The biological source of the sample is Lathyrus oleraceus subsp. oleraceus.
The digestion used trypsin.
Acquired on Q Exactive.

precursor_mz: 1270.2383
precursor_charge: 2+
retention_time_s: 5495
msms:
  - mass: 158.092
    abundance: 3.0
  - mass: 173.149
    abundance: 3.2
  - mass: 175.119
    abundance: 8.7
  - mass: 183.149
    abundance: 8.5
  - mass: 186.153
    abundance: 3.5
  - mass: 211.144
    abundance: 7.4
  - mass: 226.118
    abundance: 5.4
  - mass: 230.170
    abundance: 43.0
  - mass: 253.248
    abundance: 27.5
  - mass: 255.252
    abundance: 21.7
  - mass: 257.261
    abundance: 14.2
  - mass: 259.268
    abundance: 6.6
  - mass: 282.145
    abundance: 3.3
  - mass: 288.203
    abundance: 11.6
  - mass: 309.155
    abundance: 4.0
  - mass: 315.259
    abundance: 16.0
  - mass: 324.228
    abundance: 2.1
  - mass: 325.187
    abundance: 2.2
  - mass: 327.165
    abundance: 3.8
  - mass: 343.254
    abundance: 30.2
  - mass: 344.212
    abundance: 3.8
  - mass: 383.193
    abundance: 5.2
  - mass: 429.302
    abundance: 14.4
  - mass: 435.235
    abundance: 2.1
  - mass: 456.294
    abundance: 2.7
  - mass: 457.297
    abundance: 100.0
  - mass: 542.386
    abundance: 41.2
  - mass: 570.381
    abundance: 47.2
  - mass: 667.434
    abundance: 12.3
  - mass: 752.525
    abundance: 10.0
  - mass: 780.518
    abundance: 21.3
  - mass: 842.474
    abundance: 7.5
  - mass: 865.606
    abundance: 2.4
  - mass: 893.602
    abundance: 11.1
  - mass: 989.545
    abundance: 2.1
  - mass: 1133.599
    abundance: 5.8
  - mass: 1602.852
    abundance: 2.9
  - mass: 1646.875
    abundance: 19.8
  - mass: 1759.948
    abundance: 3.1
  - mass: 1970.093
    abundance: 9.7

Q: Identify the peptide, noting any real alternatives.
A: [+229.1629]-LNLPILPTTTIGSFPQTVELR
P(correct): 99%
Other candidates: none found

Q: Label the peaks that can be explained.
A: 158.092 is y_1-NH3, 175.119 is y_1, 183.149 is internal LP-CO, 211.144 is internal LP, 226.118 is internal PQ, 230.170 is intact tag, 288.203 is y_2, 309.155 is internal PQT-H2O, 315.259 is a_1, 324.228 is internal LPI, 325.187 is internal NLP, 327.165 is internal PQT, 343.254 is b_1, 429.302 is a_2, 457.297 is b_2, 542.386 is a_3, 570.381 is b_3, 667.434 is b_4, 752.525 is a_5, 780.518 is b_5, 842.474 is y_7, 865.606 is a_6, 893.602 is b_6, 989.545 is y_8, 1133.599 is y_10, 1646.875 is y_15, 1759.948 is y_16, 1970.093 is y_18

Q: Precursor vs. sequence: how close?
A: The mass error is -0.1 ppm, as the calculated m/z is 1270.2385.

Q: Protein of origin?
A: 5-methyltetrahydropteroyltriglutamate--homocysteine S-methyltransferase (KIW84_032937, A0A068LJH6, Pisum sativum), residues 427 to 447.